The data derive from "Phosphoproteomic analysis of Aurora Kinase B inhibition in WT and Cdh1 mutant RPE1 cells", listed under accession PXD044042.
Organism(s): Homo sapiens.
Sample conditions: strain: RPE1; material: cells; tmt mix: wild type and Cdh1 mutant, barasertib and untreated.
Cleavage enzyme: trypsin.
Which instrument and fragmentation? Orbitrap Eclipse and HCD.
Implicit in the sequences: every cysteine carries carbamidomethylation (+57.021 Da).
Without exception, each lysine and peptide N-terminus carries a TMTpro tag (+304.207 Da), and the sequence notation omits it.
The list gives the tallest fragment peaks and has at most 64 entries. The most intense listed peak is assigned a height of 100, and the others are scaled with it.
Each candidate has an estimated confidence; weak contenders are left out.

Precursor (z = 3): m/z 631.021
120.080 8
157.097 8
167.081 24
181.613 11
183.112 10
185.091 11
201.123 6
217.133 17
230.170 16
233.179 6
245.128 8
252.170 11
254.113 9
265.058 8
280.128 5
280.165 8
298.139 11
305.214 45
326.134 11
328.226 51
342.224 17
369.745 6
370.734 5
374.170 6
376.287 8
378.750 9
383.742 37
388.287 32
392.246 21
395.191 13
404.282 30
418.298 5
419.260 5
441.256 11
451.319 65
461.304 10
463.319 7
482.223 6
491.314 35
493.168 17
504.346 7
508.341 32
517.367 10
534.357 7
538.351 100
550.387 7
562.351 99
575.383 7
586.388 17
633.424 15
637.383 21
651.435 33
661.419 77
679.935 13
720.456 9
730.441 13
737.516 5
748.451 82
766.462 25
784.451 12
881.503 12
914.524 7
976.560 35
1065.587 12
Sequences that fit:
1. SVAVSPS[+79.9663]LDLSK, 85%
2. SVAVS[+79.9663]PSLDLSK, 10%
Same sequence; the site is what is uncertain.
Chemical formula: C68[13C]14H142N15[15N]4O28P
Intensity explained: 56%
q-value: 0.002
Source protein: Filamin-A (FLNA, P21333)
Position in protein: 962-973
Neutral mass: 1890.041 Da
Order taken from the database: P6-L8
Peak annotations, taking the likeliest candidate:
m/z 157.097: int(SP-CO)
m/z 167.081: int(SP-H2O)
m/z 183.112: int(LS-H2O)
m/z 185.091: int(SP)
m/z 201.123: int(LS)
m/z 265.058: int(PS[+79.9663])
m/z 305.214: whole tag
m/z 392.246: b1
m/z 451.319: y1
m/z 463.319: a2
m/z 491.314: b2
m/z 493.168: int(PS[+79.9663]LD)
m/z 534.357: a3
m/z 538.351: y2
m/z 562.351: b3
m/z 633.424: y3-H2O
m/z 651.435: y3
m/z 661.419: b4
m/z 720.456: a5
m/z 730.441: b5-H2O
m/z 748.451: b5
m/z 766.462: y4
m/z 914.524: b7-H3PO4